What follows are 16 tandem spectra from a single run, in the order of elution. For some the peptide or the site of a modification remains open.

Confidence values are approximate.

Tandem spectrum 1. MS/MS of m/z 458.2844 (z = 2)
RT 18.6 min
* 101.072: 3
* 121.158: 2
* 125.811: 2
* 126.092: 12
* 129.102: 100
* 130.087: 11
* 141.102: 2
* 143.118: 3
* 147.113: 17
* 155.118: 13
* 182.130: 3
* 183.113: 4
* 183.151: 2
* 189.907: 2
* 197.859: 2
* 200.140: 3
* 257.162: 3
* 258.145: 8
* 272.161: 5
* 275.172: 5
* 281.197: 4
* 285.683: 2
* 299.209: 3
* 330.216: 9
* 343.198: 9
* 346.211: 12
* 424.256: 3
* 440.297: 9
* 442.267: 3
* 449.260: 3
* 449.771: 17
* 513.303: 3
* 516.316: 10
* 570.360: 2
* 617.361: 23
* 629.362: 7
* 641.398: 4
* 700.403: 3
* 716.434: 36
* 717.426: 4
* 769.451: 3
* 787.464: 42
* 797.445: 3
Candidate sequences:
  KAVTK(+42.01)AQK	probable, 85%
Formula: C40H74N12O12 | Matched intensity: 83%
Peak labels: immonium Q (101.072); immonium K(ac)-NH3 (126.092); y1-H2O (129.102); y1-NH3 (130.087); immonium K(ac) (143.118); y1 (147.113); b2-H2O (182.130); b2-NH3 (183.113); b2 (200.140); y2-H2O (257.162); y2-NH3 (258.145); internal-TK(+42.01) (272.161); y2 (275.172); b3-H2O (281.197); b5(2+) (285.683); b3 (299.209); internal-TK(+42.01)A (343.198); y3 (346.211); internal-AVTK(+42.01) (442.267); precursor-NH3(2+) (449.771); y4 (516.316); b5 (570.360); y5 (617.361); b6 (641.398); y6 (716.434); b7 (769.451); y7 (787.464)

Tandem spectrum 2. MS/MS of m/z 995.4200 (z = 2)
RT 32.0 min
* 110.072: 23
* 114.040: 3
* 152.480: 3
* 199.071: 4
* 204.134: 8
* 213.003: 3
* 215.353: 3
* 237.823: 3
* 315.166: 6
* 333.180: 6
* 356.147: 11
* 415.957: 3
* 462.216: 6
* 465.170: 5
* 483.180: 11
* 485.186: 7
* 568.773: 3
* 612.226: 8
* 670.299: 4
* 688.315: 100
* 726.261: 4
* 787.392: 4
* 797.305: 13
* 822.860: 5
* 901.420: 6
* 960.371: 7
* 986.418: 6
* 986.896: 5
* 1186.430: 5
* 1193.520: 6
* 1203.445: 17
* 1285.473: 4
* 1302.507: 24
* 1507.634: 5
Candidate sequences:
  (+42.01)-SSEHENAYENVPEEEGK	probable, 85%
Formula: C82H120N22O36 | Matched intensity: 90% | Source protein: PDZK1-interacting protein 1 (PDZK1IP1, Q13113) | Protein positions: 92-108
Peak labels: immonium H (110.072); b2-H2O (199.071); y2 (204.134); y3-H2O (315.166); y3 (333.180); y4 (462.216); b4-H2O (465.170); b4 (483.180); internal-PEEE (485.186); b5 (612.226); y6-H2O (670.299); y6 (688.315); b6 (726.261); y7 (787.392); b7 (797.305); y14(2+) (822.860); y8 (901.420); b8 (960.371); precursor-H2O(2+) (986.418); precursor-NH3(2+) (986.896); b10-NH3 (1186.430); y10 (1193.520); b10 (1203.445); b11-NH3 (1285.473); b11 (1302.507); y13 (1507.634)

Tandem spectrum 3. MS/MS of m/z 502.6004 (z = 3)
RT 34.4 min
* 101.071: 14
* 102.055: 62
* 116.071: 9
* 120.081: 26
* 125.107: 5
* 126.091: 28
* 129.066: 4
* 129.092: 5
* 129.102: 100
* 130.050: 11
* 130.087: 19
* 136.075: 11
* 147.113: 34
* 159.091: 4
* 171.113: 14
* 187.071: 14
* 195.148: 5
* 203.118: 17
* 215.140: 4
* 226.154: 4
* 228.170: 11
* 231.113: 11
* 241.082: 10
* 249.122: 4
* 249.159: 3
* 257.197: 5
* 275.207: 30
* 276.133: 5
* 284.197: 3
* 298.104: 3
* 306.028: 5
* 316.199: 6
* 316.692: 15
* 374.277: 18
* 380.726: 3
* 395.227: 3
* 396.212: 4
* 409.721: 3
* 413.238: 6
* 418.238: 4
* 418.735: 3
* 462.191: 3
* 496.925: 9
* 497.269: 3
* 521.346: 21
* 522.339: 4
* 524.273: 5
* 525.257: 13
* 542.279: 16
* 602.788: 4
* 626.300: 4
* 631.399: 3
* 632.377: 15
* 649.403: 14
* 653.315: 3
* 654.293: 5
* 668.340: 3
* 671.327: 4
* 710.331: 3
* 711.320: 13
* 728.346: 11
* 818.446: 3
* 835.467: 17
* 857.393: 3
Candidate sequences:
  (+42.01)-KLEEEGEQFVKK	probable, 90%
Formula: C67H108N16O23 | Matched intensity: 77% | Source protein: Sterol carrier protein 2 (SCP2, P22307) | Protein positions: 443-454
Peak labels: immonium Q (101.071); immonium E (102.055); immonium F (120.081); y1-H2O (129.102); y1-NH3 (130.087); y1 (147.113); b1 (171.113); internal-EG (187.071); internal-VK (228.170); y2-H2O (257.197); y2 (275.207); internal-QF (276.133); b2 (284.197); y5-NH3(2+) (316.692); y3 (374.277); y6-H2O(2+) (380.726); b3-H2O (395.227); b3-NH3 (396.212); y7-NH3(2+) (409.721); b3 (413.238); y7(2+) (418.238); precursor-NH3(3+) (496.925); y4 (521.346); b4-H2O (524.273); b4-NH3 (525.257); b4 (542.279); y10-H2O(2+) (602.788); y5-NH3 (632.377); y5 (649.403); b5-H2O (653.315); b5-NH3 (654.293); y11(2+) (668.340); b5 (671.327); b6-H2O (710.331); b6-NH3 (711.320); b6 (728.346); y7-NH3 (818.446); y7 (835.467); b7 (857.393)

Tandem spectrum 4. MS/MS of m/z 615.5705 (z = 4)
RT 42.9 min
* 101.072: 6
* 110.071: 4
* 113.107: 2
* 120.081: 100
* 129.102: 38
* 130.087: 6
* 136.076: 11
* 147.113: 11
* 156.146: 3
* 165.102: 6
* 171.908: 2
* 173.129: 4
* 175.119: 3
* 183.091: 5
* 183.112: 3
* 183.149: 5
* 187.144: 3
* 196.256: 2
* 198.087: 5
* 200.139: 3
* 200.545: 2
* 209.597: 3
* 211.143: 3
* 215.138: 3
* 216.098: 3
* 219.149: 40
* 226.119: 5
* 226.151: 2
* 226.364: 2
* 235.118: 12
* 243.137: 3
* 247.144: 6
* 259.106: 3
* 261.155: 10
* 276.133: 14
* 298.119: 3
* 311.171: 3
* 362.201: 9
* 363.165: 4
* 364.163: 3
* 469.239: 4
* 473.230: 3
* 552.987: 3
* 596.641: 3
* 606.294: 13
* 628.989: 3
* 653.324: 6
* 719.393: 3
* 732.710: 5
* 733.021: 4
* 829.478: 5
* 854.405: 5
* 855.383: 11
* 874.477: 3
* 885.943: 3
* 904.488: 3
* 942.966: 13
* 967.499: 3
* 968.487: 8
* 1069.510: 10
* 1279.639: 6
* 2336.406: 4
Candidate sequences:
  VFQSLPHENKPLTLSN(+0.98)YQTNK	probable, 90%
Formula: C110H171N29O35 | Matched intensity: 79% | Source protein: Cystatin-B (CSTB, P04080) | Protein positions: 69-89
Peak labels: immonium Q (101.072); immonium H (110.071); immonium F (120.081); y1-H2O (129.102); y1-NH3 (130.087); immonium Y (136.076); y1 (147.113); internal-LP-CO (183.149); internal-LT-CO (187.144); internal-QS-H2O (198.087); internal-LP (211.143); internal-LT (215.138); internal-QS (216.098); a2 (219.149); internal-PH (235.118); b2 (247.144); y2 (261.155); internal-FQ (276.133); y3 (362.201); internal-FQS (363.165); internal-PHE (364.163); internal-ENKP (469.239); y4-NH3 (473.230); y15(3+) (596.641); internal-PHENK (606.294); y16(3+) (628.989); y5 (653.324); y7 (855.383); y15-NH3(2+) (885.943); y16(2+) (942.966); y8 (968.487); y9 (1069.510); y11 (1279.639)

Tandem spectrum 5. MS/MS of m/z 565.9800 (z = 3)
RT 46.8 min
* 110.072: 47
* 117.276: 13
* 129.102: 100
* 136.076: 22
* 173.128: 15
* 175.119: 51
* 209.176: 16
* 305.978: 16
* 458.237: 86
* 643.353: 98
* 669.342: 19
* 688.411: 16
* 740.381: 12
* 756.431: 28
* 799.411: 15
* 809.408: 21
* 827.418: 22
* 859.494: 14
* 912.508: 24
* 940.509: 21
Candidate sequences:
  (+26.02)-RLC(+57.02)AAAASILGKPADR	unlikely, 30%
Peak labels: y1 (175.119); y4 (458.237); y6 (643.353); b6 (669.342); b7 (740.381); y7 (756.431); b8-H2O (809.408); b8 (827.418); a9 (912.508); b9 (940.509)

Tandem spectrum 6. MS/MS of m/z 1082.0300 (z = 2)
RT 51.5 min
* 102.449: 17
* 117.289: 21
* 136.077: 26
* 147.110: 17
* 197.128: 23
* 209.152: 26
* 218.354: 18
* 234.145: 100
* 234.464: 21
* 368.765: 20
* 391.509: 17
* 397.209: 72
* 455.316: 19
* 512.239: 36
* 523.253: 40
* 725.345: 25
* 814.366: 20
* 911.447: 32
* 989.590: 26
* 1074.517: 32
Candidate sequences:
  (+26.02)-LGPNDQYKFYSVNVDYSK	probable, 90%
Matched intensity: 70% | Source protein: Cytochrome c oxidase subunit NDUFA4 (NDUFA4, O00483) | Protein positions: 56-73
Peak labels: immonium Y (136.077); y1 (147.110); b2 (197.128); y2 (234.145); y3 (397.209); y4 (512.239); b5 (523.253); y6 (725.345); b7 (814.366); y8 (911.447); y9 (1074.517)

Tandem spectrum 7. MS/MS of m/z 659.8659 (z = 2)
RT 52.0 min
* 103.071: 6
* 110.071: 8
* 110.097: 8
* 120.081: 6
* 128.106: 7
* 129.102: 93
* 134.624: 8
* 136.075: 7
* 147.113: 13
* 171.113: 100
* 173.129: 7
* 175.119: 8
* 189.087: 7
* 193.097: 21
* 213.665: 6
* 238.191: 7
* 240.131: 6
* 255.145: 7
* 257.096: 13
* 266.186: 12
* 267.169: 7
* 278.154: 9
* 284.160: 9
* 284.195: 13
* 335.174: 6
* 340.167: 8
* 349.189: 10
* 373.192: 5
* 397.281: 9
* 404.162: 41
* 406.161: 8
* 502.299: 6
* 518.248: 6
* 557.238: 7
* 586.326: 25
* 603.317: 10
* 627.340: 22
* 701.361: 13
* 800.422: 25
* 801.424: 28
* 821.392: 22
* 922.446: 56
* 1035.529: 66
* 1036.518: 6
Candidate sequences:
  (+42.01)-LKITGNMGLAMK	likely, 80%
  LK(+42.01)ITGNMGLAMK	unlikely, 10%
Source protein: Sterol carrier protein 2 (SCP2, P22307) | Protein positions: 523-534
Peak labels for the leading candidate: a1 (128.106); y1-H2O (129.102); y1 (147.113); b2-H2O (266.186); b2-NH3 (267.169); y2 (278.154); b2 (284.195); y3 (349.189); internal-MGLA (373.192); b3 (397.281); b7 (800.422); y8 (821.392); y9 (922.446); y10 (1035.529)

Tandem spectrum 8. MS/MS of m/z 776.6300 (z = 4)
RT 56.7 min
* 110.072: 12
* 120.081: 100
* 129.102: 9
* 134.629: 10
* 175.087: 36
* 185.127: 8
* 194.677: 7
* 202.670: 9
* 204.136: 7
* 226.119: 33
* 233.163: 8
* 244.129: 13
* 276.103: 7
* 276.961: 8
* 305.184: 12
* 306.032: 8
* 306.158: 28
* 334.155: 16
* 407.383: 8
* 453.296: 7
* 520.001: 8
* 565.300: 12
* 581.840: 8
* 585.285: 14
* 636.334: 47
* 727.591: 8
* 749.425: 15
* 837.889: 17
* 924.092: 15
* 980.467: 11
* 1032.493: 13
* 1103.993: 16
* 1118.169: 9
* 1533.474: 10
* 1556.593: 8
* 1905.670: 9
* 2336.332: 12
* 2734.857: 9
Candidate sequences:
  GSVLPNSDKKADC(+57.02)TITMADSDFLALM(+15.99)TGK as its M+1 isotope	probable, 90%
Formula: C130H216N34O47S3 | Matched intensity: 47% | Source protein: Sterol carrier protein 2 (SCP2, P22307) | Protein positions: 483-511
Peak labels: immonium F (120.081); y1-H2O (129.102); internal-LA (185.127); y2 (204.136); b3-H2O (226.119); b3 (244.129); y3 (305.184); y5 (565.300); y6 (636.334); y7 (749.425); b21(2+) (1103.993)

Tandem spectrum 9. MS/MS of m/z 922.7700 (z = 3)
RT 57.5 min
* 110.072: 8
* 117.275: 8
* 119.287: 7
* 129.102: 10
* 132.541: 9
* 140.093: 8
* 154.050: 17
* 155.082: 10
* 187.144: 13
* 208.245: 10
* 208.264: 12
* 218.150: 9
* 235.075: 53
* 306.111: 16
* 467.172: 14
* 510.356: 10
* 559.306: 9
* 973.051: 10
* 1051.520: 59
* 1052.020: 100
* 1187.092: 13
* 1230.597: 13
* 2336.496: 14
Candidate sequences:
  SM(+15.99)ASGGGVPTDEEQ(+0.98)ATGLEREIMLAAK as its M+1 isotope	possible, 60%
Peak labels: y1-H2O (129.102); y2 (218.150); b2 (235.075); b3 (306.111); y19(2+) (1052.020); y23(2+) (1187.092); y24(2+) (1230.597)

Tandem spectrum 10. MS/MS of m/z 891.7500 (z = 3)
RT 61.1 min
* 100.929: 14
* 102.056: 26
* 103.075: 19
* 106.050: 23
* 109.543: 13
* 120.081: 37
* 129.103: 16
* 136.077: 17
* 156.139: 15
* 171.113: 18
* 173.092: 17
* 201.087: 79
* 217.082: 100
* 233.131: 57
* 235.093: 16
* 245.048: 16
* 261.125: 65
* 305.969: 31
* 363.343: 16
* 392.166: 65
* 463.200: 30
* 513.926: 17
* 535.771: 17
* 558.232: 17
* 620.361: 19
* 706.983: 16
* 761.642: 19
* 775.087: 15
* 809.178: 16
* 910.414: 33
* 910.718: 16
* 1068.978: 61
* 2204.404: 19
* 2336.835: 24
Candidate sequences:
  M(+15.99)LMAAGDKDGDGKIGVDEFSTLVAES as its M+1 isotope	possible, 60%
Peak labels: immonium E (102.056); y1 (106.050); immonium F (120.081); internal-IG (171.113); internal-AE-CO (173.092); internal-AE (201.087); y2-H2O (217.082); a2 (233.131); y2 (235.093); b2 (261.125); b3 (392.166); b4 (463.200); b18(2+) (910.414); b21-H2O(2+) (1068.978)

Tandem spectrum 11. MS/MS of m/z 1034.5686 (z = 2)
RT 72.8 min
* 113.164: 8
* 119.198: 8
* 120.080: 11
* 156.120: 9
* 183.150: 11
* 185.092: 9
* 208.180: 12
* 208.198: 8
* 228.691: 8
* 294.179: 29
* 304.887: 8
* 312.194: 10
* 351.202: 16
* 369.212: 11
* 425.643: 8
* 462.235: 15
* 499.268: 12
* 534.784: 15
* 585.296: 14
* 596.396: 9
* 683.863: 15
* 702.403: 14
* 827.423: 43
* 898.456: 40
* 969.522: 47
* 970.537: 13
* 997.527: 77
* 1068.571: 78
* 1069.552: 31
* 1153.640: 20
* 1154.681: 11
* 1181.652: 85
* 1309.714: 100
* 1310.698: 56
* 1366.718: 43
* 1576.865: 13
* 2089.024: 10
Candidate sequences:
  (+42.01)-GSRIEIEAVAIQGPLTTASL	unlikely, 35%
Peak labels: internal-GPLT (369.212); b10(2+) (534.784); b5 (585.296); b13(2+) (683.863); y7 (702.403); b7 (827.423); b8 (898.456); b9 (997.527); b10 (1068.571); y12-NH3 (1153.640); b11 (1181.652); b12 (1309.714); b13 (1366.718); b15 (1576.865)

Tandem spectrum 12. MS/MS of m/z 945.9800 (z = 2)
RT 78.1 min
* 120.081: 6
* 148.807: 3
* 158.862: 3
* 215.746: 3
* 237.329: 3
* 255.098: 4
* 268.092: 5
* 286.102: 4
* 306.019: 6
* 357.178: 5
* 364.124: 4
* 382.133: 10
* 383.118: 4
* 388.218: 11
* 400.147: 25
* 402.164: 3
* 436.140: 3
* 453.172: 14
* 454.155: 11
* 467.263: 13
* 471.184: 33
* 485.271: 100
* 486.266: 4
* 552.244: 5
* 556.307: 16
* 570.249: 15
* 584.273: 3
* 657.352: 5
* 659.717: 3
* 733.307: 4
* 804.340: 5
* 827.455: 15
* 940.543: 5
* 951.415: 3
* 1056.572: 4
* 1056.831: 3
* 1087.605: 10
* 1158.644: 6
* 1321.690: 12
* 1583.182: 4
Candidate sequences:
  (+42.01)-ENNAVYAFLGLTAPPGSK	likely, 80%
Peak labels: immonium F (120.081); b2-H2O (268.092); b2 (286.102); b3-H2O (382.133); b3-NH3 (383.118); y4 (388.218); b3 (400.147); b4-H2O (453.172); b4-NH3 (454.155); y5-H2O (467.263); b4 (471.184); y5 (485.271); b5-H2O (552.244); y6 (556.307); b5 (570.249); y7 (657.352); b6 (733.307); b7 (804.340); y9 (827.455); y10 (940.543); b8 (951.415); y11 (1087.605); y12 (1158.644); y13 (1321.690)

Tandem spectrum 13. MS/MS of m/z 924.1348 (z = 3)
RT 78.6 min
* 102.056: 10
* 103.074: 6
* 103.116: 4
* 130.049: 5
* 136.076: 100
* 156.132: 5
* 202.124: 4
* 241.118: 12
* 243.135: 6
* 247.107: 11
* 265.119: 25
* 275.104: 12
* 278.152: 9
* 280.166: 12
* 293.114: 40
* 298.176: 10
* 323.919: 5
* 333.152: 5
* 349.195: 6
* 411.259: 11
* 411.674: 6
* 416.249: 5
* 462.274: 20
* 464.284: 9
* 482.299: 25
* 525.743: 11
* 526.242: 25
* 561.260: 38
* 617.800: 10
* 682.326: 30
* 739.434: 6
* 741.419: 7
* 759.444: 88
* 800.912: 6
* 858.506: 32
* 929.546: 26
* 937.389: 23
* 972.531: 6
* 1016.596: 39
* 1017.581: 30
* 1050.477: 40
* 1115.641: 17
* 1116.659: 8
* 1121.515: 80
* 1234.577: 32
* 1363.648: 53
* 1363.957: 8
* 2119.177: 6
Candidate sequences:
  (+26.02)-VDIDDHTDLAIEYEVSAVPTVLAMK	likely, 65%
Peak labels: immonium E (102.056); immonium Y (136.076); b2 (241.118); internal-IE (243.135); internal-EY-CO (265.119); internal-EY-H2O (275.104); y2 (278.152); internal-VPT-H2O (280.166); internal-EY (293.114); internal-VPT (298.176); y3 (349.195); internal-PTVL (411.259); y4 (462.274); internal-PTVLA (482.299); b9(2+) (525.743); b10(2+) (561.260); b11(2+) (617.800); b12(2+) (682.326); y7-H2O (741.419); y7 (759.444); y8 (858.506); y9 (929.546); b8 (937.389); y10 (1016.596); b9 (1050.477); y11 (1115.641); b10 (1121.515); b11 (1234.577); b12 (1363.648)

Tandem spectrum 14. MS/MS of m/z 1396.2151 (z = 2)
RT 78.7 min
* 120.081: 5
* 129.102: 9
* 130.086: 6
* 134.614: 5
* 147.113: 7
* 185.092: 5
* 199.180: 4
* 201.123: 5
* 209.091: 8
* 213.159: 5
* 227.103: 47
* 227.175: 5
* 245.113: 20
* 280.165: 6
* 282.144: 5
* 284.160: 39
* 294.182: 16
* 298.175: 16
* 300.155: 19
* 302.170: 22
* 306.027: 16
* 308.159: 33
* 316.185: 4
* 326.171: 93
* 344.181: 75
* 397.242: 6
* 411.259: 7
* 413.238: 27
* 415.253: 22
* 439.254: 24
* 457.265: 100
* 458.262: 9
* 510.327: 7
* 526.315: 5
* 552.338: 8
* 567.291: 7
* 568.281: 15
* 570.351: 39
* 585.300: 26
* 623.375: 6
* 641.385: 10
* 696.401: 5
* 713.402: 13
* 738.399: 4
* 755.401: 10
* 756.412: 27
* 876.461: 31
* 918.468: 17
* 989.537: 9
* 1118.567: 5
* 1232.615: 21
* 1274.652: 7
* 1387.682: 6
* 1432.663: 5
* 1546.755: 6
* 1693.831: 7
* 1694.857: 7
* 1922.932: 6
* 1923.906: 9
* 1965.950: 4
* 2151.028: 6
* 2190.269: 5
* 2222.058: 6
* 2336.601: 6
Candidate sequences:
  (+42.01)-TTVLLADINDFNTVNEIYKQYFK	probable, 90%
Formula: C129H195N29O40 | Matched intensity: 71% | Source protein: 2-iminobutanoate/2-iminopropanoate deaminase (RIDA, P52758) | Protein positions: 79-101
Peak labels: immonium F (120.081); y1-H2O (129.102); y1-NH3 (130.086); y1 (147.113); internal-LL-CO (199.180); internal-TV (201.123); internal-VL (213.159); b2-H2O (227.103); internal-LL (227.175); b2 (245.113); y2 (294.182); internal-LAD (300.155); a3 (316.185); b3-H2O (326.171); b3 (344.181); internal-LLAD (413.238); b4-H2O (439.254); b4 (457.265); b5-H2O (552.338); y4-H2O (567.291); y4-NH3 (568.281); b5 (570.351); y4 (585.300); b6-H2O (623.375); b6 (641.385); y5 (713.402); b7-H2O (738.399); b7 (756.412); y6 (876.461); y7 (989.537); y8 (1118.567); y9 (1232.615); precursor-NH3(2+) (1387.682); y13 (1693.831); y15 (1922.932); y17 (2151.028); y18 (2222.058)

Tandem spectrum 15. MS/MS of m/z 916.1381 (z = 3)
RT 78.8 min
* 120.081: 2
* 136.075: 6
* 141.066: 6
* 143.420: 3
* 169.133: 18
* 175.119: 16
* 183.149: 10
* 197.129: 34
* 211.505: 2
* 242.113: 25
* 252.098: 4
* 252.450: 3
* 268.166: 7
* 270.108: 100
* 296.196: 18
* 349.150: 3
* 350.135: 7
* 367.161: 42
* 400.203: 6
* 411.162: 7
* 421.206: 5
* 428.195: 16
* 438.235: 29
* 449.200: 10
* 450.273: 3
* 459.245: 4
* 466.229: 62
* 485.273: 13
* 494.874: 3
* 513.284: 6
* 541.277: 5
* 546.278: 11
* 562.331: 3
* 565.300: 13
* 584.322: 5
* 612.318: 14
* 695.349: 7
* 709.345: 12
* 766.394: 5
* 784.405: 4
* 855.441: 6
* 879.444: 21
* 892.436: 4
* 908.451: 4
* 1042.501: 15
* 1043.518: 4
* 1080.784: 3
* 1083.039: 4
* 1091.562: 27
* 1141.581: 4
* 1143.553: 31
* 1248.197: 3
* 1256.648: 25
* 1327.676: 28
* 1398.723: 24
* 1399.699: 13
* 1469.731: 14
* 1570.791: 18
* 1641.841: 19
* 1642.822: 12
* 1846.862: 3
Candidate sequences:
  (+26.02)-ENPVVPIGC(+57.02)LATAAALTYGLYSFHR	probable, 90%
Matched intensity: 83% | Source protein: HIG1 domain family member 2A, mitochondrial (HIGD2A, Q9BW72) | Protein positions: 45-69
Peak labels: immonium F (120.081); immonium Y (136.075); internal-PV-CO (169.133); y1 (175.119); internal-PV (197.129); a2 (242.113); b2-H2O (252.098); internal-PIG (268.166); b2 (270.108); internal-PVV (296.196); b3-H2O (349.150); b3-NH3 (350.135); b3 (367.161); internal-GLYS (421.206); internal-PIGC(+57.02) (428.195); a4 (438.235); b4-NH3 (449.200); y3 (459.245); b4 (466.229); internal-PIGC(+57.02)L (541.277); y4 (546.278); b5 (565.300); internal-PIGC(+57.02)LA (612.318); y5 (709.345); y7 (879.444); y8 (1042.501); y20-NH3(2+) (1083.039); y20(2+) (1091.562); y9 (1143.553); y10 (1256.648); y11 (1327.676); y12 (1398.723); y13 (1469.731); y14 (1570.791); y15 (1641.841)

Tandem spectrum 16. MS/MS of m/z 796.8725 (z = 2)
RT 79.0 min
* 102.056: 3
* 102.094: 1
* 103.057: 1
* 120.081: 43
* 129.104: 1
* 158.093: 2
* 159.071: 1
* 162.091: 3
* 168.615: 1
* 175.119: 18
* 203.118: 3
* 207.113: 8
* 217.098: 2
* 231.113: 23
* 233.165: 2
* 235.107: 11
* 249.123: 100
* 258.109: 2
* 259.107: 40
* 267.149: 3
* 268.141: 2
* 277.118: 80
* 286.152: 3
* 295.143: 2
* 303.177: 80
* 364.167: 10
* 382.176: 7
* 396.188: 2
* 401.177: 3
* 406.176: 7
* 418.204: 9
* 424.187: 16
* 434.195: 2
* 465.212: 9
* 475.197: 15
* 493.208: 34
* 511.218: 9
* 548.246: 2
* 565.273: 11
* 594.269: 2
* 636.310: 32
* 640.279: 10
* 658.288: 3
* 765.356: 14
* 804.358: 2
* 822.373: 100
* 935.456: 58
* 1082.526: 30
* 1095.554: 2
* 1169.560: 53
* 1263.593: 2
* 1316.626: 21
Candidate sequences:
  (+42.01)-SFFSFLGEAFDGAR	probable, 90%
Formula: C75H101N17O22 | Matched intensity: 92%
Peak labels: a1 (102.056); immonium F (120.081); y1-NH3 (158.093); y1 (175.119); internal-FS-CO (207.113); internal-FS-H2O (217.098); internal-FS (235.107); a2 (249.123); internal-GEA (258.109); b2-H2O (259.107); internal-FF-CO (267.149); b2 (277.118); y3-NH3 (286.152); internal-FF (295.143); y3 (303.177); internal-FFS-H2O (364.167); internal-FFS (382.176); a3 (396.188); y4-NH3 (401.177); b3-H2O (406.176); y4 (418.204); b3 (424.187); b4-H2O (493.208); b4 (511.218); y5-NH3 (548.246); y5 (565.273); y6 (636.310); b5-H2O (640.279); b5 (658.288); y7 (765.356); y8-H2O (804.358); y8 (822.373); y9 (935.456); y10 (1082.526); y11 (1169.560); y12 (1316.626)

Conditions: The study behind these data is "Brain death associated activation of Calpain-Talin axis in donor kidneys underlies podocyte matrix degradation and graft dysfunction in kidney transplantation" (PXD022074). Sample origin: Homo sapiens. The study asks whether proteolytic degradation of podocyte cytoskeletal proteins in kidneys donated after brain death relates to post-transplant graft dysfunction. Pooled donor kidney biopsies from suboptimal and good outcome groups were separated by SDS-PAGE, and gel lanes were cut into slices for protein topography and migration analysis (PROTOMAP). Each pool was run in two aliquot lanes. Proteolysis: trypsin. The spectra were recorded on Q Exactive HF.